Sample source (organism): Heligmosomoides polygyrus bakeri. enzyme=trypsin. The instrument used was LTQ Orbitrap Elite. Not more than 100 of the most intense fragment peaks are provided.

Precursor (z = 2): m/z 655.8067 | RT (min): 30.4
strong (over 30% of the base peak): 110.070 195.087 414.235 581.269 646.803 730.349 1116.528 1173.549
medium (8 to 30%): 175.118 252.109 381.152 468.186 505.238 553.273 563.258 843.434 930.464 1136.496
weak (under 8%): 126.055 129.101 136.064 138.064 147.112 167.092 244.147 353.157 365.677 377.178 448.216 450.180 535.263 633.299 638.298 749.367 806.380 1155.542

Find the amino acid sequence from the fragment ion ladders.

The precursor ion at m/z 655.8067 carries charge 2+, so its neutral mass is 1309.599 Da.

Stepping through the y ions from the C-terminus, beginning from water plus a proton (19.018):
y1 175.118: +156.100 = R
y3 377.178: +202.060 = a gap, perhaps A + M, or D + S
y4 448.216: +71.038 = A
y5 505.238: +57.022 = G
y6 633.299: +128.061 = Q
y7 730.349: +97.050 = P
y8 843.434: +113.085 = L/I
y9 930.464: +87.030 = S
y ion 1116.528: +186.064 = a gap, perhaps W, or A + D, or E + G
y ion 1173.549: +57.021 = G
Intact peptide (MH+) less the final y ion: 137.06 = H

Beginning at a proton (1.007), read the b ions from the N-terminus:
b2 195.087: +194.080 = a gap, perhaps G + H
b3 252.109: +57.022 = G
b4 381.152: +129.043 = E
b5 468.186: +87.034 = S
b6 581.269: +113.083 = L/I
b8 806.380: +225.111 = a gap, perhaps P + Q
b ion 1136.496: +330.116 = unidentified residues
Going from the last b ion to the whole peptide (MH+ minus water): 156.10 = R

These singly charged ions give only part of the sequence: HGGESLPQGA<gap 202.060>R. Read L as L or I.

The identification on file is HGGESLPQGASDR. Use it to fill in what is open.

SD accounts for the 202.060 gap (calc. 202.059).
Its calculated mass is 1309.601 Da, and the precursor gives 1309.599.

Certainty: very strong, 99%
Fragment annotation: 175.118 is y1, 377.178 is y3, 448.216 is y4, 505.238 is y5, 633.299 is y6, 730.349 is y7, 365.677 is y7²⁺, 843.434 is y8, 930.464 is y9, 1116.528 is y11, 1173.549 is y12, 195.087 is b2, 252.109 is b3, 381.152 is b4, 468.186 is b5, 581.269 is b6, 806.380 is b8, 1136.496 is b12, 1155.542 is y12-H2O, 563.258 is b6-H2O, 167.092 is a2, 353.157 is a4, 553.273 is a6, 646.803 is precursor-H2O²⁺, 110.070 is Imm-H